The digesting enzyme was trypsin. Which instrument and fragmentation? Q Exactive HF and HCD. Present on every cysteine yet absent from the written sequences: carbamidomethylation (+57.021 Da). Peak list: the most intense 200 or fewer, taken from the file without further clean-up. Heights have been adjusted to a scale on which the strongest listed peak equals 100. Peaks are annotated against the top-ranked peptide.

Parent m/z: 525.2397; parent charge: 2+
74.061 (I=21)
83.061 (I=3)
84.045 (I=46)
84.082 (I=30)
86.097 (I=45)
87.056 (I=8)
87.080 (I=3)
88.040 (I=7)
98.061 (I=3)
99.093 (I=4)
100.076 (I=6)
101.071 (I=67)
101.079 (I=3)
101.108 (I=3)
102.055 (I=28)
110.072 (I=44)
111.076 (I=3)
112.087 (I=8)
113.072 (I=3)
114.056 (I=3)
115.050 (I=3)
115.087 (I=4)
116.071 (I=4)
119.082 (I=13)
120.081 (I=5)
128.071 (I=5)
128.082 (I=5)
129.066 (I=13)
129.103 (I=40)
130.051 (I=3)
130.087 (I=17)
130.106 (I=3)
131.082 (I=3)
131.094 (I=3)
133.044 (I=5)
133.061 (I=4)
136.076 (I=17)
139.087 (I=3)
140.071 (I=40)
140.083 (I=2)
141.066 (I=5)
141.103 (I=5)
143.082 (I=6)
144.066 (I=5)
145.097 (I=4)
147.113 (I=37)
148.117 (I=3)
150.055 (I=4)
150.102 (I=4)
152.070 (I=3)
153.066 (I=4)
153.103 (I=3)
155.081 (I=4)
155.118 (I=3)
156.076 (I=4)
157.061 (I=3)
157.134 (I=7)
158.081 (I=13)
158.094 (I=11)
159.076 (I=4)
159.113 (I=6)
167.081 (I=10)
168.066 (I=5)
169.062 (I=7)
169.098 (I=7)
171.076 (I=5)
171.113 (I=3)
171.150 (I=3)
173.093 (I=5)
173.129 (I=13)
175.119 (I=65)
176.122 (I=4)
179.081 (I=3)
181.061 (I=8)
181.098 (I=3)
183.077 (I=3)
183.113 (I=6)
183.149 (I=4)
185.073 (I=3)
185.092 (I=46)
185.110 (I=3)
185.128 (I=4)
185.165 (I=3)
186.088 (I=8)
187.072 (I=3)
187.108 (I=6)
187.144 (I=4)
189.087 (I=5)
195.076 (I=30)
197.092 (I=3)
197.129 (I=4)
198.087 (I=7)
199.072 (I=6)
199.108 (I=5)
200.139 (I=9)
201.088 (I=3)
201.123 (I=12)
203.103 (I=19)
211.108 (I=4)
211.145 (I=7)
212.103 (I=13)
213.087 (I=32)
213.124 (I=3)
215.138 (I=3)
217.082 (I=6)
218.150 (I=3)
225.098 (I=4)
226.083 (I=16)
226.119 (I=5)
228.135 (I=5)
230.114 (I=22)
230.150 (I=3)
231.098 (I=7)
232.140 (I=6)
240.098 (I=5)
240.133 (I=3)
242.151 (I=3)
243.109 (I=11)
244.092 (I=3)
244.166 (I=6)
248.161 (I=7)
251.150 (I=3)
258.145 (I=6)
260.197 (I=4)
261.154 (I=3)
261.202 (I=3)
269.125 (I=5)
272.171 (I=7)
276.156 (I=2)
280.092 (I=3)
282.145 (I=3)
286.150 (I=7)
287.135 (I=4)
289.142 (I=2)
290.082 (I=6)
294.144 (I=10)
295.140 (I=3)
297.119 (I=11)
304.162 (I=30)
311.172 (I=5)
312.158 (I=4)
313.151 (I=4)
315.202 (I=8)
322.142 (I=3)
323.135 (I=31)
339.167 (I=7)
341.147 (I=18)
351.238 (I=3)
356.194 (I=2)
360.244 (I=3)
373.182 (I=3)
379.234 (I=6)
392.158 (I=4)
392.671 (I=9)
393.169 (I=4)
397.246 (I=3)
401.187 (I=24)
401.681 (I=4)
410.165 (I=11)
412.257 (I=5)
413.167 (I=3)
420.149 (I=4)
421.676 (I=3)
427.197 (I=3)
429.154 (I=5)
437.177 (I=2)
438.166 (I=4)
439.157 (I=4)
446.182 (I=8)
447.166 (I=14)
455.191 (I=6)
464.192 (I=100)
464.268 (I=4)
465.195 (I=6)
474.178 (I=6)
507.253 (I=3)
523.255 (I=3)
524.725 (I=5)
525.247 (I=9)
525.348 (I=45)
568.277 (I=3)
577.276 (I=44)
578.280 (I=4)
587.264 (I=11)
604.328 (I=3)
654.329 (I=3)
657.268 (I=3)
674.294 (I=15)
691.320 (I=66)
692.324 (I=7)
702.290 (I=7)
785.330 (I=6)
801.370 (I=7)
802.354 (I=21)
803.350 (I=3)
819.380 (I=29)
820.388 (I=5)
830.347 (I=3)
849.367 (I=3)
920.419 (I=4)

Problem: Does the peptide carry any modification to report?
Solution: None to report.

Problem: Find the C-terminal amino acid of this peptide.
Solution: Arginine, i.e. R.

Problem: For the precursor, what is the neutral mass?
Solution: Result 1048.465 Da; calc: (m/z − 1.00728) × 2.

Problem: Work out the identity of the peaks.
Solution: 74.061 T immonium | 84.045 E-H2O immonium | 86.097 L/I immonium | 87.056 N immonium | 101.071 Q immonium | 102.055 a1 | 112.087 R-NH3 immonium | 133.044 C(cam) immonium | 158.094 y1-NH3 | 175.119 y1 | 176.122 y1 13C | 203.103 a2 | 213.087 b2-H2O | 231.098 b2 | 286.150 y2-H2O | 287.135 y2-NH3 | 289.142 y4^2 | 304.162 y2 | 341.147 b3-H2O | 356.194 internal-QNI | 401.187 y6-H2O^2 | 401.681 y6-NH3^2 | 446.182 y3-H2O | 447.166 y3-NH3 | 455.191 b4-H2O | 464.192 y3 | 465.195 y3 13C | 568.277 b5-H2O | 577.276 y4 | 578.280 y4 13C | 674.294 y5-NH3 | 691.320 y5 | 692.324 y5 13C | 801.370 y6-H2O | 802.354 y6-NH3 | 819.380 y6 | 820.388 y6 13C | 920.419 y7

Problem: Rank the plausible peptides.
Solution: ETQNICER
Probability correct: 0.99